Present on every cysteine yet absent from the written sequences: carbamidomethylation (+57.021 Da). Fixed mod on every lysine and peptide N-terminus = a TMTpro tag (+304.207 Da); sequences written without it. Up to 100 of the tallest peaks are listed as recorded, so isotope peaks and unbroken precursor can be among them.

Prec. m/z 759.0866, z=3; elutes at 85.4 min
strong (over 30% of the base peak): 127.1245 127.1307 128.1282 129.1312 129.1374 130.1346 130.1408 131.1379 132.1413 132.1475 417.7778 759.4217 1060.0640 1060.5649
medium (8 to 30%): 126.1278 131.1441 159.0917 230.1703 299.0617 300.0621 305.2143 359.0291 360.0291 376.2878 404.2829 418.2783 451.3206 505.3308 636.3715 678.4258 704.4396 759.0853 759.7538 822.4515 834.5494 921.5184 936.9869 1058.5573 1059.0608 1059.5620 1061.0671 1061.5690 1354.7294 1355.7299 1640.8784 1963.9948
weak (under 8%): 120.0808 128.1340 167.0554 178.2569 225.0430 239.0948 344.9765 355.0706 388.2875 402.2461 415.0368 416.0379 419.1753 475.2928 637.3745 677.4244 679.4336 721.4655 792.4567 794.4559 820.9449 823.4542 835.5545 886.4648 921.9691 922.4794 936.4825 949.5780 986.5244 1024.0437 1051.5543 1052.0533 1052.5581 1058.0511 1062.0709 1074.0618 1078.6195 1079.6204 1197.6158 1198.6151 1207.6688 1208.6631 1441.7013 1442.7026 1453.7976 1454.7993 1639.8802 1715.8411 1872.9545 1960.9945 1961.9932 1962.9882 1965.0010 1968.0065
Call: VTMWVFEEDIGGRK
Confidence: 99%
Elemental formula: C91[13C]14H165N21[15N]4O28S
Calculated mass: 2274.2328 Da
Precursor error: +2.3 ppm
Matched intensity: 64%
Bond coverage: 11 of 13
From protein: Glycerol-3-phosphate dehydrogenase [NAD(+)], cytoplasmic (Gpd1, P13707)
Position in protein: 36-49
Precursor neutral mass: 2274.238 Da
Assignments: imm(F) 120.0808, tag reporter 126.1278, tag reporter 127.1245, tag reporter 127.1307, tag reporter 128.1282, tag reporter 128.1340, tag reporter 129.1312, tag reporter 129.1374, tag reporter 130.1346, tag reporter 130.1408, tag reporter 131.1379, tag reporter 131.1441, tag reporter 132.1413, tag reporter 132.1475, imm(W) 159.0917, cleaved tag 305.2143, a1 376.2878, b1 404.2829, y5++ 417.7778, y5++ 13C 418.2783, internal-TMW 419.1753, y1 451.3206, y6++ 475.2928, b2 505.3308, b3 636.3715, b3 13C 637.3745, y4-NH3 704.4396, y4 721.4655, precursor+++ 759.0853, a4 794.4559, b4 822.4515, b4 13C 823.4542, y5 834.5494, y5 13C 835.5545, b5 921.5184, y13++ 936.4825, y13++ 13C 936.9869, y6 949.5780, y7 1078.6195, y7 13C 1079.6204, y8 1207.6688, y8 13C 1208.6631, y9 1354.7294, y9 13C 1355.7299, b9 1441.7013, b9 13C 1442.7026, y10 1453.7976, y10 13C 1454.7993, y11 1639.8802

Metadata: Derived from Mus musculus. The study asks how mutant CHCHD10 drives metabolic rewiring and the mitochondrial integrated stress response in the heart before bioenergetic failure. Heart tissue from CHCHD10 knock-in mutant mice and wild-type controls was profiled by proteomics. The sample: material: heart. The digestion used trypsin. Instrument: Orbitrap Fusion Lumos; fragmentation: HCD.